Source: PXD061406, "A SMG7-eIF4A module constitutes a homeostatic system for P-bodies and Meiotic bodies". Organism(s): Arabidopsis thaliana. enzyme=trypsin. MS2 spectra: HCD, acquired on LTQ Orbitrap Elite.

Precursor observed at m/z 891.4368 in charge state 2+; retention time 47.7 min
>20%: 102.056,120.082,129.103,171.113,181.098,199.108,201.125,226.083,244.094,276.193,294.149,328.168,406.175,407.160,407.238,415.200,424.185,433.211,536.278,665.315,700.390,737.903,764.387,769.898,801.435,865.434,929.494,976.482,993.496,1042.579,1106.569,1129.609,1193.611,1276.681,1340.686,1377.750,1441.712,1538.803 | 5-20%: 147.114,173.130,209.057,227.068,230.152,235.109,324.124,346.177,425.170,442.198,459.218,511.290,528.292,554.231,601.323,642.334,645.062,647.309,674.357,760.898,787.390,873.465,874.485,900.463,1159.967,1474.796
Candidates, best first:
  ENPTFSLQTVEEIM[+15.9949]K	confident, 99%
Calculated mass: 1780.8553 Da
Explained intensity: 81%
Backbone bonds with an ion: 13 of 14
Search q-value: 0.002
Observed mass: 1780.859 Da
What each peak is: 1193.611: y10; 244.094: b2; 171.113: PT-28 internal; 1129.609: y10-64; 294.149: y2; 993.496: y8; 865.434: y7; 181.098: PT-18 internal; 1340.686: y11; 199.108: PT internal; 424.185: b4-18; 769.898: y13^2; 1276.681: y11-64; 665.315: y5; 226.083: b2-18; 764.387: y6; 433.211: PTFS internal; 1106.569: y9; 929.494: y8-64; 1042.579: y9-64; 1441.712: y12; 536.278: y4; 1538.803: y13; 407.238: y3; 801.435: y7-64; 102.056: a1; 129.103: y1-18; 120.082: imm. F; 328.168: PTF-18 internal; 201.125: SL internal; 976.482: y8-17; 700.390: y6-64; 442.198: b4; 324.124: b3-17; 147.114: y1; 425.170: b4-17; 173.130: SL-28 internal; 230.152: y2-64; 601.323: y5-64; 235.109: FS internal; 674.357: PTFSLQ internal; 760.898: y13-18^2; 346.177: PTF internal; 227.068: b2-17; 647.309: y5-18